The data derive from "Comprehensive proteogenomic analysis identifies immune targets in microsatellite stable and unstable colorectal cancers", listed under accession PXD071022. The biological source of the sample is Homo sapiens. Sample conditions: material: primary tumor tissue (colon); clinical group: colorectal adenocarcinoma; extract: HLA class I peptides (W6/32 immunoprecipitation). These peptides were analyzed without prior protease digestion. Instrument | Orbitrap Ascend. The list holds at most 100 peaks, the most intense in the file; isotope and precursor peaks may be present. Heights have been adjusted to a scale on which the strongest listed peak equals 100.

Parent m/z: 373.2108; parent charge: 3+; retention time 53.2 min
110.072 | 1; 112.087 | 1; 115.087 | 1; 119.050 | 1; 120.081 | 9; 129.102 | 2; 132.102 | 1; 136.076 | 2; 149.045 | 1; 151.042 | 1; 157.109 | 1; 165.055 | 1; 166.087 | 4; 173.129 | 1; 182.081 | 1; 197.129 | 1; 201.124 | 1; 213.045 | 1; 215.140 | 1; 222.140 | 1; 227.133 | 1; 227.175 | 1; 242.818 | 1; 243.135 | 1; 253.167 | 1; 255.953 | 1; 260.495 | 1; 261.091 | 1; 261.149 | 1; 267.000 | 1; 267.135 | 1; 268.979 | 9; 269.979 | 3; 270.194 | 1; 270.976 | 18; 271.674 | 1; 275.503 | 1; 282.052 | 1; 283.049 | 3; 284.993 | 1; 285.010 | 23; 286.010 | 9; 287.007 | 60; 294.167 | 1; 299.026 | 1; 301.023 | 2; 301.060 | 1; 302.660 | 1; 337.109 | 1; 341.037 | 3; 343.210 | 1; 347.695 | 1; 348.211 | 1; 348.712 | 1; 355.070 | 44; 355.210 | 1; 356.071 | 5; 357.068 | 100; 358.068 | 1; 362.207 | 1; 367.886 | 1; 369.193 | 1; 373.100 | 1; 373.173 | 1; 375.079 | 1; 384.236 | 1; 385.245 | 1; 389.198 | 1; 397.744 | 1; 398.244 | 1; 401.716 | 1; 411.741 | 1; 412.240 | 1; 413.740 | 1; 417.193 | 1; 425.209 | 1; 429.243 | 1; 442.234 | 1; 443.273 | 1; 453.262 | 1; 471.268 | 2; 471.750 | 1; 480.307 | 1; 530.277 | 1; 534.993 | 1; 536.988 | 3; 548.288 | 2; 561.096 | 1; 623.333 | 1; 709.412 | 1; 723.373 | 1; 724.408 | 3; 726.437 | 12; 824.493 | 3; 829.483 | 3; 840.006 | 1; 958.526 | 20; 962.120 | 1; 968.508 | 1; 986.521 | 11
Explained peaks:
mz,ion
132.102,y1 +L
548.288,y4 +RME
270.194,b2 +LR
384.236,b3 +N
471.268,b4 +S
726.437,b6 +VR
429.243,b7^2+ +M
986.521,b8 +E
243.135,y2-H2O
530.277,y4-H2O
253.167,b2-NH3
453.262,b4-H2O
227.133,b4-H2O^2+
709.412,b6-NH3
355.210,b6-NH3^2+
968.508,b8-H2O
443.273,a4
958.526,a8
112.087,immonium R-NH3
Candidate peptides: {"LRNSVRMEL": "90%"}
Modifications: none
Formula: C46H84N16O14S
Calculated monoisotopic mass: 1116.6074 Da
Precursor error: +2.9 ppm
Matched intensity: 15%
Bond coverage: 7 of 8
Protein: Protein ITPRID2 (ITPRID2, P28290)
Location: 1007-1015
Organism: Homo sapiens
Order taken from the database: L1-R2